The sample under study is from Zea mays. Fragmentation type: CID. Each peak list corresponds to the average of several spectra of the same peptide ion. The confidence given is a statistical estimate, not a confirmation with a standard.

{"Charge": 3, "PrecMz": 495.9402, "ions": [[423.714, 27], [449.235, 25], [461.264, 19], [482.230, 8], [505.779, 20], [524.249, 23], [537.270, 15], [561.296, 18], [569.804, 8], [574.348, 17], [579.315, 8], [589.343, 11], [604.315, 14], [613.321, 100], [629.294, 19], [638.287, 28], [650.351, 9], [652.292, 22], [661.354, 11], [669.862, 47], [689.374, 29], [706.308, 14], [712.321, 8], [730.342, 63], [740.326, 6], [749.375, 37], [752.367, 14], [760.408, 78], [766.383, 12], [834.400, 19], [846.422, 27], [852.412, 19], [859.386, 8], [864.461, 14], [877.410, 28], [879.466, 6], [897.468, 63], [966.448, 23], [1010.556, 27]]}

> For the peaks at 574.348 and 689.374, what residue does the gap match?
It works out to 115.026, which fits aspartate (D) (residue mass 115.027).

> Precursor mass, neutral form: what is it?
It is 1484.799 Da, since (m/z − 1.00728) × 3 gives that value.

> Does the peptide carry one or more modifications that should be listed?
No, nothing to report.

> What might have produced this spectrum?
FLSQLHADISNLK
Confidence: 0.99
Runners-up: none

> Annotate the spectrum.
{"y8(2+)": 449.235, "y4": 461.264, "y9(2+)": 505.779, "y10-NH3(2+)": 561.296, "y10(2+)": 569.804, "y5": 574.348, "y11-H2O(2+)": 604.315, "y11(2+)": 613.321, "y12(2+)": 669.862, "y6": 689.374, "y7": 760.408, "y8-H2O": 879.466, "y8": 897.468, "y9": 1010.556}

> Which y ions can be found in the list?
y4, y5, y6, y7, y8, y9, y10, y11 and y12.